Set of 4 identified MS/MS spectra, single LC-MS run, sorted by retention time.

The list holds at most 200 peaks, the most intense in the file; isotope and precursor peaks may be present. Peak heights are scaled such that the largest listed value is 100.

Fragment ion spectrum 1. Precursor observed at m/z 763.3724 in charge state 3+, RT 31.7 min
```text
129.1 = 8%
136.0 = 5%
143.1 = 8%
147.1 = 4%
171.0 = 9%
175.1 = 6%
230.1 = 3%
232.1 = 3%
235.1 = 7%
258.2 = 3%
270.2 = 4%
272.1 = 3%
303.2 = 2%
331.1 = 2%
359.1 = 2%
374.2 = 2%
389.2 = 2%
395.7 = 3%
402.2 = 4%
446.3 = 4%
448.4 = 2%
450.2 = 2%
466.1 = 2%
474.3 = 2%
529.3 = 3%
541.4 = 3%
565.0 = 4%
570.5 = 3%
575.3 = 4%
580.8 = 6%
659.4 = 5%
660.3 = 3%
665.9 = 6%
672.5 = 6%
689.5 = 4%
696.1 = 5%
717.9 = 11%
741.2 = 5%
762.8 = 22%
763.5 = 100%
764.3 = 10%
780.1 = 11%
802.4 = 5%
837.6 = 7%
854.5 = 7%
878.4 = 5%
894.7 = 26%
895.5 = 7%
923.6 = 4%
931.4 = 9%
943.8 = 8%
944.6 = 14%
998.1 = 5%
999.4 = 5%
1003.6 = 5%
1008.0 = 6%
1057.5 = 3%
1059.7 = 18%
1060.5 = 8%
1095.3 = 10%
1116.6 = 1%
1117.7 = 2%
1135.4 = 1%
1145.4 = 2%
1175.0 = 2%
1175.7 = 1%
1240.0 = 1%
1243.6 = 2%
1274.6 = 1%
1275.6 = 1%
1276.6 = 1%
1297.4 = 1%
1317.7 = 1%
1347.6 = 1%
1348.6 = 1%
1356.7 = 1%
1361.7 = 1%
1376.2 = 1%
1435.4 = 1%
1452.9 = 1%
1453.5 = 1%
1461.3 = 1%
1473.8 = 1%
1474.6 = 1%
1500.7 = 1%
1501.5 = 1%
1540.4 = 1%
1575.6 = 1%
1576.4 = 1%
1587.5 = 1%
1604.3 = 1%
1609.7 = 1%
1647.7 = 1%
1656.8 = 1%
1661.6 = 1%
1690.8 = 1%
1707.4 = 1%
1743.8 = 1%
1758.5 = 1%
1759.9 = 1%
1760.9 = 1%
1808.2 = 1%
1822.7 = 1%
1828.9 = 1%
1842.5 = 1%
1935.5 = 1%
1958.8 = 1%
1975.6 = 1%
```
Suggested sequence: VACQVNDNTNTAGSPGEVLSRR - good
Precursor neutral mass: 2287.095 Da
Matched peaks: 143.1: a2, 171.0: b2, 175.1: y1, 331.1: y2, 374.2: a4, 402.2: b4, 529.3: y10²⁺, 565.0: y11²⁺, 580.8: b11²⁺, 780.1: y15²⁺, 837.6: y16²⁺, 894.7: y17²⁺, 943.8: y18²⁺, 1008.0: y19²⁺, 1059.7: y20²⁺, 1095.3: y21²⁺

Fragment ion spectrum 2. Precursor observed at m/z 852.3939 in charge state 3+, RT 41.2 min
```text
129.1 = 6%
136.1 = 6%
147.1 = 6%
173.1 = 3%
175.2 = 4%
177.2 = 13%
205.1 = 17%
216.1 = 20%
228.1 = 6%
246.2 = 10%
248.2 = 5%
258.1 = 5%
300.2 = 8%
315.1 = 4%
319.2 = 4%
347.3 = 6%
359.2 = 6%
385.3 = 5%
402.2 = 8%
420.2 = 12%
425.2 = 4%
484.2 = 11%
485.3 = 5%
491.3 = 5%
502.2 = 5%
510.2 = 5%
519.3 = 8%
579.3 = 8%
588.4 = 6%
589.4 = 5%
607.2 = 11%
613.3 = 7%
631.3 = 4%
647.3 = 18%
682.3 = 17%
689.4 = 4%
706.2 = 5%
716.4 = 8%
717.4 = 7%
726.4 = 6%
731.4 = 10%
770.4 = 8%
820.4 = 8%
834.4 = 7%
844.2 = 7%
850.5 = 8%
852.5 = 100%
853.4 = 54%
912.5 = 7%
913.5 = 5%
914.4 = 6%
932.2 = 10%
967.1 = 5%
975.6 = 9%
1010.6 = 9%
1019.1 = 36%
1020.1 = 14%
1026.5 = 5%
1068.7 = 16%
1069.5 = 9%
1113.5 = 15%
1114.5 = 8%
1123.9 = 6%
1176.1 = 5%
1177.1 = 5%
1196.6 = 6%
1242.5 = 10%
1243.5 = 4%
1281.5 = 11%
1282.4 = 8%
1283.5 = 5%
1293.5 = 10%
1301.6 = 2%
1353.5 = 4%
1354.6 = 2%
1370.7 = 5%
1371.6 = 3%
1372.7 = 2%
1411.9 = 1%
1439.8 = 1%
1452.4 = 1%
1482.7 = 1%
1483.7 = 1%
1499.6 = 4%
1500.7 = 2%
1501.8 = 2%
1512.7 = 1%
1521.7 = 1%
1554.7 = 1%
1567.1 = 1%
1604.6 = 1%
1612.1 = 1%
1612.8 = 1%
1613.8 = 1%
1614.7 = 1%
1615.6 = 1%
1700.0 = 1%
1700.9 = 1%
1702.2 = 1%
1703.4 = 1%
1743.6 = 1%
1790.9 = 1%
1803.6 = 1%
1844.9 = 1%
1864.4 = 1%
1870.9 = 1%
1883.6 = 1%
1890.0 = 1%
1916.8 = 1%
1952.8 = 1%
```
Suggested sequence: TCSQVSSYSLEQESNGEIEHVTK - good
Precursor neutral mass: 2554.160 Da
Matched peaks: 129.1: y1-H2O, 136.1: imm. Y, 147.1: y1, 177.2: a2, 205.1: b2, 248.2: y2, 402.2: b4-H2O, 420.2: b4, 484.2: y4, 485.3: y4 13C, 502.2: b5-NH3, 519.3: b5, 613.3: y5, 726.4: y6, 912.5: y8, 913.5: y8 13C, 932.2: y16²⁺, 975.6: y17²⁺, 1019.1: y18²⁺, 1026.5: y9, 1068.7: y19²⁺, 1113.5: y10, 1114.5: y10 13C, 1176.1: y21²⁺, 1242.5: y11, 1243.5: y11 13C, 1353.5: y12-NH3, 1354.6: y12-NH3 13C, 1370.7: y12, 1371.6: y12 13C, 1482.7: y13-NH3, 1483.7: y13-NH3 13C, 1499.6: y13, 1500.7: y13 13C, 1612.8: y14, 1613.8: y14 13C

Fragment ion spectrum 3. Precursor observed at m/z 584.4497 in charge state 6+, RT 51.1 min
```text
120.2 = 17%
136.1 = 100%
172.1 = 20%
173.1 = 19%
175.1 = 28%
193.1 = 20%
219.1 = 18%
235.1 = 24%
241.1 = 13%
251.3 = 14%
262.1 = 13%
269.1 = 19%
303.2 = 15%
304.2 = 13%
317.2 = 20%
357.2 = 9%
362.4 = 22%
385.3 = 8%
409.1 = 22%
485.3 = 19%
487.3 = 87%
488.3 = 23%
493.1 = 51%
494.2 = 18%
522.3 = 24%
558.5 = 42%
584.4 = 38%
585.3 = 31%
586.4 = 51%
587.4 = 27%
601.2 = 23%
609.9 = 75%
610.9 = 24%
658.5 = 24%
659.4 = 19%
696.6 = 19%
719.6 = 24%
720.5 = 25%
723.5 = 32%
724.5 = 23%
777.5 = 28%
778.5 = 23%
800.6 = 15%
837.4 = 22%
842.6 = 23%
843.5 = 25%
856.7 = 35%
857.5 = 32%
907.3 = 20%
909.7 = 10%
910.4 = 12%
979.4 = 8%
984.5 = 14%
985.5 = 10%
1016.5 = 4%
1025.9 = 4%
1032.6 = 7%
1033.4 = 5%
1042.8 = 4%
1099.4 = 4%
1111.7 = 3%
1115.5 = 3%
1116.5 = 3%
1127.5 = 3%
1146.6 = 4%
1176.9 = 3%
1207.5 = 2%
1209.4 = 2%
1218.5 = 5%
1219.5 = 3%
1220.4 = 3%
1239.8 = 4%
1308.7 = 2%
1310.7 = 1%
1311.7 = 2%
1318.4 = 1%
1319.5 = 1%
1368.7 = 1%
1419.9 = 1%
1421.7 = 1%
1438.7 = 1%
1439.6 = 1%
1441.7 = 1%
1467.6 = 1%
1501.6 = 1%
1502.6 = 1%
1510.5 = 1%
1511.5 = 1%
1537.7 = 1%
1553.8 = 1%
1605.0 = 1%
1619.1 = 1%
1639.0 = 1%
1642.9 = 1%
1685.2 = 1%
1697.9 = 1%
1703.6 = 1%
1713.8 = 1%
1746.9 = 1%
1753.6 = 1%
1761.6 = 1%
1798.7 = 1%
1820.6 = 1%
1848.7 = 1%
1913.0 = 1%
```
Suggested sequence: NGMAIIRPPGHHAQHSLMDGYCMFNHVAVAAR - good
Precursor neutral mass: 3500.655 Da
Matched peaks: 120.2: imm. F, 136.1: imm. Y, 172.1: b2, 175.1: y1, 303.2: b3, 317.2: y3, 357.2: b4-NH3, 362.4: y7²⁺, 487.3: y5 or b5, 493.1: y9²⁺, 558.5: y10²⁺, 609.9: y11²⁺, 723.5: y7, 777.5: y14²⁺, 837.4: y8, 909.7: b17²⁺, 984.5: y9, 985.5: y9 13C, 1032.6: b19²⁺, 1115.5: y10, 1116.5: y10 13C, 1127.5: b11-NH3, 1218.5: y11, 1219.5: y11 13C, 1438.7: y13, 1439.6: y13 13C

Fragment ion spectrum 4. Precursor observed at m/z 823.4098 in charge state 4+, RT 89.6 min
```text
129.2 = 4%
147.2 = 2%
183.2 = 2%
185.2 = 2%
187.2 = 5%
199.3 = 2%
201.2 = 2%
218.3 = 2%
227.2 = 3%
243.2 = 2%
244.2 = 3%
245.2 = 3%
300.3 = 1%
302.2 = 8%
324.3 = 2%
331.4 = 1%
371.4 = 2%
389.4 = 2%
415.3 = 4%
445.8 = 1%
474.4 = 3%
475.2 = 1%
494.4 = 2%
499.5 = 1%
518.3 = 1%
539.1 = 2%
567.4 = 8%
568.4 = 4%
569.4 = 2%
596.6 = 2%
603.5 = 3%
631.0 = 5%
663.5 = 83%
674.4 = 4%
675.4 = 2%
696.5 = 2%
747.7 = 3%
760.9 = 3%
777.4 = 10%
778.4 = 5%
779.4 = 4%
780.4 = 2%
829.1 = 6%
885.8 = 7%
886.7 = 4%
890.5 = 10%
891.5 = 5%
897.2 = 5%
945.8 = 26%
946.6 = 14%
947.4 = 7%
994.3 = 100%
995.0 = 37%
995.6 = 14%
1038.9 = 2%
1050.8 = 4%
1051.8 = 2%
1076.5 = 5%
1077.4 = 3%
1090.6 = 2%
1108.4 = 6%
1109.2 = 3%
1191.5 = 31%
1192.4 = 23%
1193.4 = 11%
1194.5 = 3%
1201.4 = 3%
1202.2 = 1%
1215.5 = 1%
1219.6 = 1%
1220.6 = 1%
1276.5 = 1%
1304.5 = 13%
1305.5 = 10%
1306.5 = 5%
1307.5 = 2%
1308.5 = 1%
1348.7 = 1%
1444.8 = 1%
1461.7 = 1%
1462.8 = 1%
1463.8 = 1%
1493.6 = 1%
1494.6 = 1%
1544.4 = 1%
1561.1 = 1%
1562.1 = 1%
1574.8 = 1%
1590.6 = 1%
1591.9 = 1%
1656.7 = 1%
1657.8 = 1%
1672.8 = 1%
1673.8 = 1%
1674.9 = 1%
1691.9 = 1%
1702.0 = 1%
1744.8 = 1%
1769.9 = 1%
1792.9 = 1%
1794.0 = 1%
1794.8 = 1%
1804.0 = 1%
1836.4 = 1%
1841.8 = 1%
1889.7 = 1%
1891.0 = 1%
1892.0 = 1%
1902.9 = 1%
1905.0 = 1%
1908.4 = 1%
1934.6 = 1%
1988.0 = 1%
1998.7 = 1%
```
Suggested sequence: RWMEACLGEDLPPTTELEEGLRNGVYLAK - good
Precursor neutral mass: 3289.610 Da
Matched peaks: 147.2: y1, 218.3: y2, 302.2: b4²⁺, 603.5: b4, 663.5: y18³⁺, 674.4: b5, 777.4: b6, 778.4: b6 13C, 890.5: b7, 891.5: b7 13C, 945.8: y17²⁺, 947.4: b8, 994.3: y18²⁺, 1050.8: y19²⁺, 1076.5: b9, 1077.4: b9 13C, 1108.4: y20²⁺, 1191.5: b10, 1192.4: b10 13C, 1201.4: y22²⁺, 1304.5: b11, 1305.5: b11 13C, 1691.9: y15

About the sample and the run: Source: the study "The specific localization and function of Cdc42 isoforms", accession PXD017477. Derived from Homo sapiens. GFP-Trap pull-down from transfected HEK cell lysates, on-bead trypsin/LysC digestion, C18 StageTip desalting; nanoLC C18 50 cm, 100 min gradient, Orbitrap Fusion with HCD and ion-trap MS/MS; Sequest HT/Proteome Discoverer search results (.msf). Sample details: strain: HEK; material: cell lysate; extract: GFP-Trap immunoprecipitation, on-bead trypsin/LysC digest; time: 2 days after transfection. Cleaved with trypsin. The fragmentation method was HCD, and the measurements were made on Orbitrap Fusion. Low-resolution MS/MS; allow 0.5 m/z on fragment masses.